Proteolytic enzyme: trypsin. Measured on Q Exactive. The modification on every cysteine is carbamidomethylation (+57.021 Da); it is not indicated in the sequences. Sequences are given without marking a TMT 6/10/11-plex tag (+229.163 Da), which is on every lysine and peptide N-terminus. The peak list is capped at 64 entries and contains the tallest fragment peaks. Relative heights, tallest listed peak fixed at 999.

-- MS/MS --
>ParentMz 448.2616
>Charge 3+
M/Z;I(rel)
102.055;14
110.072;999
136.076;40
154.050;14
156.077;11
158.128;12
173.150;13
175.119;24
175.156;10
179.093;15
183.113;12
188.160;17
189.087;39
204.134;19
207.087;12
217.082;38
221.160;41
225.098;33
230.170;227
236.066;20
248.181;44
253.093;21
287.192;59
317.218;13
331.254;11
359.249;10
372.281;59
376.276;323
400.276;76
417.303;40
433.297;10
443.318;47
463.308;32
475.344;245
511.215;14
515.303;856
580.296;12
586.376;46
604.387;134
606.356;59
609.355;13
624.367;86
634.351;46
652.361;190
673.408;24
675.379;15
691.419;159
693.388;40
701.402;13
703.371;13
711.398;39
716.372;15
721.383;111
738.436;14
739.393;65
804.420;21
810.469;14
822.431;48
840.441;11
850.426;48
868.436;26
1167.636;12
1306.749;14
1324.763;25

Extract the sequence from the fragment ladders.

A precursor at m/z 448.2616 with charge 3+ means a neutral mass of 1341.763 Da.

Reading from the C-terminal end, the y series starts at water plus a proton (19.018):
y1 376.276: +357.258 = K(+229.16)
y2 475.344: +99.068 = V
y3 604.387: +129.043 = E
y4 691.419: +87.032 = S
From the final y ion to the full peptide (MH+): 651.35 = a gap, not read here

b series, N-terminal end first, starting from the mass of a proton (1.007):
b1 287.192: +286.185 = G with the terminal +229.16
b2 400.276: +113.084 = L/I
b3 515.303: +115.027 = D
b4 652.361: +137.058 = H
b5 739.393: +87.032 = S
b6 868.436: +129.043 = E
Step from the final b ion to the whole peptide (MH+ - H2O): 456.32 = a gap that fits K(+229.16) + V (order open)

For the matched peptide, GIDHSEVK, the calculated mass is 1341.766 Da. The ladders do not distinguish L from I.

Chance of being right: 99%
Fragment assignments:
102.055 → E immonium
110.072 → H immonium
189.087 → int. SE-CO
207.087 → int. HS-H2O
217.082 → int. SE
225.098 → int. HS
230.170 → intact tag
253.093 → int. DH
287.192 → b1+
359.249 → y1-NH3+
372.281 → a2+
376.276 → y1+
400.276 → b2+
475.344 → y2+
515.303 → b3+
586.376 → y3-H2O+
604.387 → y3+
624.367 → a4+
634.351 → b4-H2O+
652.361 → b4+
673.408 → y4-H2O+
691.419 → y4+
711.398 → a5+
721.383 → b5-H2O+
739.393 → b5+
810.469 → y5-H2O+
840.441 → a6+
850.426 → b6-H2O+
868.436 → b6+